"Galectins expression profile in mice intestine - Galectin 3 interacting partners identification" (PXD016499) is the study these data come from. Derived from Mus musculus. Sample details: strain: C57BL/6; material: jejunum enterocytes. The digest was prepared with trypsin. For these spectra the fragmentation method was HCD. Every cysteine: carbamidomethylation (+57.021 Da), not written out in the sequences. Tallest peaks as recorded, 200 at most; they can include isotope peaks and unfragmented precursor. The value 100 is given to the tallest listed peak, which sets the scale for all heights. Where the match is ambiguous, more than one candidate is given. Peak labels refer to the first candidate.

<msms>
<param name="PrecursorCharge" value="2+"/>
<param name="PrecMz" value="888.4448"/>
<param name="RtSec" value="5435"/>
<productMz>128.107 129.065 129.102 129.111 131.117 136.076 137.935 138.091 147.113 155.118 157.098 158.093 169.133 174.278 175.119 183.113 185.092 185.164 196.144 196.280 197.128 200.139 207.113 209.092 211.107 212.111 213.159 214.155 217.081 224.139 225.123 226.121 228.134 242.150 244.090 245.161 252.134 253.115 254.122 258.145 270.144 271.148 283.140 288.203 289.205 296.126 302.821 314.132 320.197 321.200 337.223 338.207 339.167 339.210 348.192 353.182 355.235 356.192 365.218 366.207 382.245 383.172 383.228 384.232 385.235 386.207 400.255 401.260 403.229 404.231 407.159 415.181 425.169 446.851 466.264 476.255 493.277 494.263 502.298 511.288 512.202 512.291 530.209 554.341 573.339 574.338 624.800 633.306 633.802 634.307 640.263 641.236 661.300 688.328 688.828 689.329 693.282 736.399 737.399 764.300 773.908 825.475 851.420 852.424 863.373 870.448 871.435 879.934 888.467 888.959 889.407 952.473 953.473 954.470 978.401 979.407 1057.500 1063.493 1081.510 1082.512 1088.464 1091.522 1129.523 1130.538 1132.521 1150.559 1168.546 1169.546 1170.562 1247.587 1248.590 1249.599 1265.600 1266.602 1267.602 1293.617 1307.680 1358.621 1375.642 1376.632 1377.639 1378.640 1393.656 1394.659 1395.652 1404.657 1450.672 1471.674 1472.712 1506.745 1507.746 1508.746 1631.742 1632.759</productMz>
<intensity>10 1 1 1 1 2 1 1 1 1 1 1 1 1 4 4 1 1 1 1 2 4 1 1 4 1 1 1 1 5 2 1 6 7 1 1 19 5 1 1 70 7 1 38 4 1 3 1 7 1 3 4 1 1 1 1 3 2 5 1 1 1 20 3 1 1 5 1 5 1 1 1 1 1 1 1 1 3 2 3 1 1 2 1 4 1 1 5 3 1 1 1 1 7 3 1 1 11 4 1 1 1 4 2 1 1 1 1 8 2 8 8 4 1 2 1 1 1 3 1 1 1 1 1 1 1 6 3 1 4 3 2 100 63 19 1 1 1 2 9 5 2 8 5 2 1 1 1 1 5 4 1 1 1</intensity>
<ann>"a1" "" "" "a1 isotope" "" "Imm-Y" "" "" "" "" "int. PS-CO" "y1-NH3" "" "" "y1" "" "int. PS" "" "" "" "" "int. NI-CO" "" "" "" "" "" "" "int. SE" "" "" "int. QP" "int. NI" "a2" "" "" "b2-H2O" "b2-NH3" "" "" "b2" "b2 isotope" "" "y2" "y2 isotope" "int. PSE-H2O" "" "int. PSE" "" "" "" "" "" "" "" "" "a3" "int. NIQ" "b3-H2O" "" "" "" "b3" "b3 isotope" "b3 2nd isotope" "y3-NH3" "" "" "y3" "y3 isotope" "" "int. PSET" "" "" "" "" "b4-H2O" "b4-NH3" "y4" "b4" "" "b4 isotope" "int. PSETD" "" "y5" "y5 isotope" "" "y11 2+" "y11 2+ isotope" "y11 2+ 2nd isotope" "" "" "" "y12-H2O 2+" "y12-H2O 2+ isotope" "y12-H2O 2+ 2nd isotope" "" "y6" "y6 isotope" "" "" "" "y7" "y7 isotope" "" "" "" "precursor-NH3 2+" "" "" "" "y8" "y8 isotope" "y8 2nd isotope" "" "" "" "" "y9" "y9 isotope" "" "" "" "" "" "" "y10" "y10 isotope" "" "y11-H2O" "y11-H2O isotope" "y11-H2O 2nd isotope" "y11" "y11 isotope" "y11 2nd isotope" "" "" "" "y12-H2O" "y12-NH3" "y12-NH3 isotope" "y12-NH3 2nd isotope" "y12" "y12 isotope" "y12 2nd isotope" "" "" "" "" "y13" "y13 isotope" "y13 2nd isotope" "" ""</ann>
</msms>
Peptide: [+42.0106]-LNIQPSETDYAVDIR
Estimated confidence: less likely, 35%
Next best: none of these [more likely than not, 65%]